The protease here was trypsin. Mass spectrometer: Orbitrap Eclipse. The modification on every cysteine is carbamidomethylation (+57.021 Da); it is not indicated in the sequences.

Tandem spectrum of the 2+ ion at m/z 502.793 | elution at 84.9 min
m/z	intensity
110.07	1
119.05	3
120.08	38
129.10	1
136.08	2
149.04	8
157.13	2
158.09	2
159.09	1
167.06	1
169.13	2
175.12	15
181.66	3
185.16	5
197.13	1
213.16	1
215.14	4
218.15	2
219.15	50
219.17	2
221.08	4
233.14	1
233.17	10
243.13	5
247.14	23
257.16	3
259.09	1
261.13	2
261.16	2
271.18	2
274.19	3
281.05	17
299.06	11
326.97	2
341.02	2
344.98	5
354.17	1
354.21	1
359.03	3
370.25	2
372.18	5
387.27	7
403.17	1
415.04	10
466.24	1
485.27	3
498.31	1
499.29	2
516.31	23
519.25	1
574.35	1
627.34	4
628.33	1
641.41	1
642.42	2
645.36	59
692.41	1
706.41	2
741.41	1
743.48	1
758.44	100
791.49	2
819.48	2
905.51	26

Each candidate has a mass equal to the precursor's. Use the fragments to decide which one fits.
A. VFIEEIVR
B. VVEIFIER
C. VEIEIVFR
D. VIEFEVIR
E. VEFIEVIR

A fits best.

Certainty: confident
Fragment assignments: 758.44 is y6, 645.36 is y5, 219.15 is a2, 120.08 is Imm-F, 905.51 is y7, 247.14 is b2, 516.31 is y4, 175.12 is y1, 233.17 is int(FI-CO), 387.27 is y3, 372.18 is int(IEE), 243.13 is int(IE), 185.16 is int(IV-CO), 215.14 is int(IE-CO), 627.34 is y5-H2O, 257.16 is y2-NH3, 274.19 is y2, 261.16 is int(FI), 370.25 is y3-NH3, 158.09 is y1-NH3, 213.16 is int(IV), 519.25 is int(FIEE), 628.33 is y5-NH3, 741.41 is y6-NH3, 259.09 is int(EE), 498.31 is y4-H2O